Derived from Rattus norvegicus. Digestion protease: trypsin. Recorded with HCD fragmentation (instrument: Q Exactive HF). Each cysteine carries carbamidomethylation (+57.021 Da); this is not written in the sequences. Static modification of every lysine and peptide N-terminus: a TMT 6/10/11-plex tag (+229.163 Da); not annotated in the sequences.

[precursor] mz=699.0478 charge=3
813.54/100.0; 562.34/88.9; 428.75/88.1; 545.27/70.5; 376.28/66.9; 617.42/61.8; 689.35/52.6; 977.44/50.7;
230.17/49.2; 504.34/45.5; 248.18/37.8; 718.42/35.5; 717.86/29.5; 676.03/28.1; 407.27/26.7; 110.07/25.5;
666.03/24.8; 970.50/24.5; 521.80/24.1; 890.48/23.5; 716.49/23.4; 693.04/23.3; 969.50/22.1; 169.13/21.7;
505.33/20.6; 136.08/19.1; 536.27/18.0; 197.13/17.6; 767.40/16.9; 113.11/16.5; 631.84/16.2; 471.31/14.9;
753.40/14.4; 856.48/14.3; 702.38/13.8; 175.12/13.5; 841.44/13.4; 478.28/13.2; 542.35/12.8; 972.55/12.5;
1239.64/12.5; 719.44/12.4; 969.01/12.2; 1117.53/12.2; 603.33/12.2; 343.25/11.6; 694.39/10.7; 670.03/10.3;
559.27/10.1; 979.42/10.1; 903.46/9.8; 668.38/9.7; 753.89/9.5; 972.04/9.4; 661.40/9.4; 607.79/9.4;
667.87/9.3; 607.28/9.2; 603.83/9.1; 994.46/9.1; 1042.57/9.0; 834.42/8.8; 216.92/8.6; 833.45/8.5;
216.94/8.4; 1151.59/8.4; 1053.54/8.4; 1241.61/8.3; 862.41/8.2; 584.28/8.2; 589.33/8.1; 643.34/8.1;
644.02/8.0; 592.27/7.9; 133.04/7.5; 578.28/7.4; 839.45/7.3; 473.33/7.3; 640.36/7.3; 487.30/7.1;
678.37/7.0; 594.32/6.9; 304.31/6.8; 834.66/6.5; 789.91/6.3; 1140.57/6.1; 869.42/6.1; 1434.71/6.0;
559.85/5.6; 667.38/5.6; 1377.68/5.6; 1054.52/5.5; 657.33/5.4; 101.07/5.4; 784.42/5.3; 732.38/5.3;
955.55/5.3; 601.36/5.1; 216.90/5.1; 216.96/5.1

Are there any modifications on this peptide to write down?
No modification to report.

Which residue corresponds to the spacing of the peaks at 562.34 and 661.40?
gap=99.06; residue=valine (V); residue mass=99.07

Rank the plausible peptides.
RNQLDVSYGDGVGEK, 99%

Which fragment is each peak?
imm. Q at 101.07, imm. Y at 136.08, whole tag at 230.17, y1 at 376.28, b5^2+ at 428.75, b6^2+ at 478.28, y2-18 at 487.30, y2 at 505.33, b7^2+ at 521.80, y3 at 562.34, b8-18^2+ at 594.32, b8^2+ at 603.33, b9^2+ at 631.84, y4 at 661.40, b10^2+ at 689.35, parent-18^3+ at 693.04, b11^2+ at 717.86, y5 at 718.42, b12^2+ at 767.40, y13-17^2+ at 789.91, y6 at 833.45, b5-17 at 839.45, b5 at 856.48, y7 at 890.48, b6 at 955.55, b7 at 1042.57, y8 at 1053.54, y9 at 1140.57, y10 at 1239.64, b10 at 1377.68, b11 at 1434.71

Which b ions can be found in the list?
b5, b6, b7, b8, b9, b10, b11 and b12.

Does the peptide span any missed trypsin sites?
Cleavage did not occur after R1; the total is 1.

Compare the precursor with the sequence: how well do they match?
The deviation from the calculated m/z of 699.0443 is +5.0 ppm.